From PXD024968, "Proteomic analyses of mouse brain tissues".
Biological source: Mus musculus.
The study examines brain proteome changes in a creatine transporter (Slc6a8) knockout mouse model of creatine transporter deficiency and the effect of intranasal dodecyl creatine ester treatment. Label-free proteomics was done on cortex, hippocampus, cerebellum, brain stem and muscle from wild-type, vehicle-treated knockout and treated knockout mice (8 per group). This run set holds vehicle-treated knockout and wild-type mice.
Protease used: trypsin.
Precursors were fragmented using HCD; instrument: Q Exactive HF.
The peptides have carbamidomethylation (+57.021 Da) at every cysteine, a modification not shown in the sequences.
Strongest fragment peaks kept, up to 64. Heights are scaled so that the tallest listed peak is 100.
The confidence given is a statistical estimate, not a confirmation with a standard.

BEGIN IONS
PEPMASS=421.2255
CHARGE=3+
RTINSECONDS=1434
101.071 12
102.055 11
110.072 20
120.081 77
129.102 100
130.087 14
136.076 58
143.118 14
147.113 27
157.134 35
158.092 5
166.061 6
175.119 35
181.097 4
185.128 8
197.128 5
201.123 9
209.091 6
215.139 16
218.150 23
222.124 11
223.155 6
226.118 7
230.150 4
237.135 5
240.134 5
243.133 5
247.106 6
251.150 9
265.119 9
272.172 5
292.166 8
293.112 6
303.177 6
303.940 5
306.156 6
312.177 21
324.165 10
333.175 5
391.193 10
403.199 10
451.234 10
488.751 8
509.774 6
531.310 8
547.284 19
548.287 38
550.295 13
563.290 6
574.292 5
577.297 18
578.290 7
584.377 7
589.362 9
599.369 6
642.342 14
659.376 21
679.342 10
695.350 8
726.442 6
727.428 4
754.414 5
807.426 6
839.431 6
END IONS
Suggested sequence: YKYKEVFER [0.90] / IEAQNKPFDAK picked at isotope +1 [0.05]
Modifications: none | Elemental formula: C60H88N14O16 | Precursor mass error: +3.5 ppm | Explained intensity: 28% | Backbone bonds with an ion: 6 of 8 | Measured neutral mass: 1260.655 Da
Ions assigned, taking the likeliest candidate:
175.12 y1
451.23 y3
226.12 y3++
550.30 y4
679.34 y5
807.43 y6
292.17 b2
158.09 y1-NH3
695.35 b5-NH3
102.06 E immonium
120.08 F immonium
136.08 Y immonium